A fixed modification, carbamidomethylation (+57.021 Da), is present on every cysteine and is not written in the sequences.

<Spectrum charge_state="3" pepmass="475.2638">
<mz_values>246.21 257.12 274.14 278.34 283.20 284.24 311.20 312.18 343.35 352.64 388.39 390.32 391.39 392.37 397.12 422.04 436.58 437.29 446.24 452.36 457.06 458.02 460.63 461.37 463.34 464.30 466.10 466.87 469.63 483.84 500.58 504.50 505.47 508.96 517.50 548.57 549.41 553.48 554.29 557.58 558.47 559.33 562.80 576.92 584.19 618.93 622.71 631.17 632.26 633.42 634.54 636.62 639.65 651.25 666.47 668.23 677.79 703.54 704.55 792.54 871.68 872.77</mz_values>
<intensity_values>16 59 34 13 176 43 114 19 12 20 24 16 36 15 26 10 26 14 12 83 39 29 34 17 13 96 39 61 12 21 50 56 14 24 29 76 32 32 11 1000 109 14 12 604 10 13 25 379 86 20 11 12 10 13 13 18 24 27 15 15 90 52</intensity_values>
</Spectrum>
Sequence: YFNKPAAQIIMK
Probability: 0.99
PTMs: none
Chemical formula: C67H106N16O16S
Calculated mass: 1422.7693 Da
Error: +0.2 ppm
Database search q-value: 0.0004
Residues whose order the peaks leave open: P5-Q8, I10-K12
Assigned peaks: 283.20 = a2, 311.20 = b2, 391.39 = y3, 436.58 = y8(2+), 500.58 = y9(2+), 504.50 = y4, 505.47 = y4 13C, 517.50 = b9(2+), 553.48 = b4, 554.29 = b4 13C, 557.58 = y10(2+), 631.17 = y11(2+), 871.68 = y8, 872.77 = y8 13C

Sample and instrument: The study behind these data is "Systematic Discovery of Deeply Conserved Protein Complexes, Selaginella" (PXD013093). Biological source: Selaginella moellendorffii. Sample conditions: run type: fraction series; material: green tissue; extract: native protein extract, size exclusion chromatography; fraction: SEC fraction 33. The digesting enzyme was trypsin. Note that the instrument was Orbitrap Fusion Lumos. MS2 resolution: low (0.5 m/z tolerance).